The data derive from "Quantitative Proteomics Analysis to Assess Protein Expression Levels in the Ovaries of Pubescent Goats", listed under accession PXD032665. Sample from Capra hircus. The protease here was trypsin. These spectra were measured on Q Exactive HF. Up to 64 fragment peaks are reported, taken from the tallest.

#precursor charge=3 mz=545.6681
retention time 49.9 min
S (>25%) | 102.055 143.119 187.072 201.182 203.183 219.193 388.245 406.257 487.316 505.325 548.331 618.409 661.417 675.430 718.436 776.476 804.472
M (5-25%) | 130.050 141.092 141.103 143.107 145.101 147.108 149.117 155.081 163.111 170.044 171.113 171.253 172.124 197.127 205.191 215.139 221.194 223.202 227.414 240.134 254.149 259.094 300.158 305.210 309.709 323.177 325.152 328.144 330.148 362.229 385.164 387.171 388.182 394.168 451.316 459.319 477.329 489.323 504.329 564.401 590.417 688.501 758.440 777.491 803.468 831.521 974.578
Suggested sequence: [iTRAQ8plex]-TVLGELGIN[Ammonia-loss]K[iTRAQ8plex], more likely than not
Peak assignments: 451.316 (y1); 548.331 (y2); 661.417 (y3); 718.436 (y4); 831.521 (y5); 406.257 (b1); 505.325 (b2); 618.409 (b3); 675.430 (b4); 804.472 (b5); 974.578 (b7); 487.316 (b2-18); 477.329 (a2); 590.417 (a3); 776.476 (a5); 143.119 (int LG-28); 171.113 (int LG); 187.072 (int GE); 102.055 (immonium E); 305.210 (intact tag)